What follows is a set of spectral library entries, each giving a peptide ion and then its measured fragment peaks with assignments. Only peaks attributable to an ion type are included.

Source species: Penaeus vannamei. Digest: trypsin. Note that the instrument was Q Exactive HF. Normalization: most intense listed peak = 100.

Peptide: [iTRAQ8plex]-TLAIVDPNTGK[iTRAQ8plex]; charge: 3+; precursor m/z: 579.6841
- m/z 353.214 | rel_int 14.6 | ann y4-H2O 2+
- m/z 401.737 | rel_int 16.6 | ann y5-H2O 2+
- m/z 402.232 | rel_int 26.6 | ann y5-NH3 2+
- m/z 406.259 | rel_int 19.8 | ann b1
- m/z 410.745 | rel_int 19.5 | ann y5 2+
- m/z 451.316 | rel_int 93.7 | ann y1
- m/z 508.337 | rel_int 48.9 | ann y2
- m/z 519.343 | rel_int 35.2 | ann b2
- m/z 590.380 | rel_int 100.0 | ann b3
- m/z 703.464 | rel_int 56.6 | ann b4
- m/z 820.484 | rel_int 22.0 | ann y5
- m/z 917.558 | rel_int 34.3 | ann b6
Certainty: confident